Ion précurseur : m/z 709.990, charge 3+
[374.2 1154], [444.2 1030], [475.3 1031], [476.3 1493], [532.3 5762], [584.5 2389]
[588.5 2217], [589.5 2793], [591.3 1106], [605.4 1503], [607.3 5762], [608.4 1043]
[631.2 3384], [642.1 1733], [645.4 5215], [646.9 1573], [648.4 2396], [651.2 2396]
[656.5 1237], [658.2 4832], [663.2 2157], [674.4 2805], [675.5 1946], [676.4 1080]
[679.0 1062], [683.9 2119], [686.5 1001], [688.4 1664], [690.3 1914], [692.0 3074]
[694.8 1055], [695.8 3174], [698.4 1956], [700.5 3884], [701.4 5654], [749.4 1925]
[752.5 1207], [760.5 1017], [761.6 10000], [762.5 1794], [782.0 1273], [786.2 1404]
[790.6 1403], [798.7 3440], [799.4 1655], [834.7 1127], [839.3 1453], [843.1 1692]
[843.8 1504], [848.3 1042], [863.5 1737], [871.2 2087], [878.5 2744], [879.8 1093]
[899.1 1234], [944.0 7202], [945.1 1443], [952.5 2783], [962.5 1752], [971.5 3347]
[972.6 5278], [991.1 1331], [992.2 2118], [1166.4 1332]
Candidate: GEWAYTMIDVDSEVGDNVK
Estimated confidence: 99%
Explained intensity: 37%
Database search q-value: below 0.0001
Interpreted peaks:
ion	m/z
y4	475.3
y5	532.3
y6	631.2
y7	760.5
y9	962.5
y12++	645.4
y14++	761.6
y15++	843.1
y16++	878.5
y17++	971.5
b4	444.2
b5	607.3
b7	839.3
b8	952.5
b10	1166.4
b13++	749.4
b14++	798.7
b6-H2O	690.3
b5 isotope	608.4

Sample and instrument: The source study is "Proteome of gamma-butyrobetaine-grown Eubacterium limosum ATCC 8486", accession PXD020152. Taxonomy: Eubacterium limosum. Experimental condition: strain: ATCC 8486; genome: CP019962.1; material: cells; treatment: gamma-butyrobetaine as growth substrate; dose: 50 mM; medium: defined anaerobic low salt medium. Digestion: trypsin. The spectra were recorded on Orbitrap Fusion. Fragment m/z values are accurate only to about 0.5.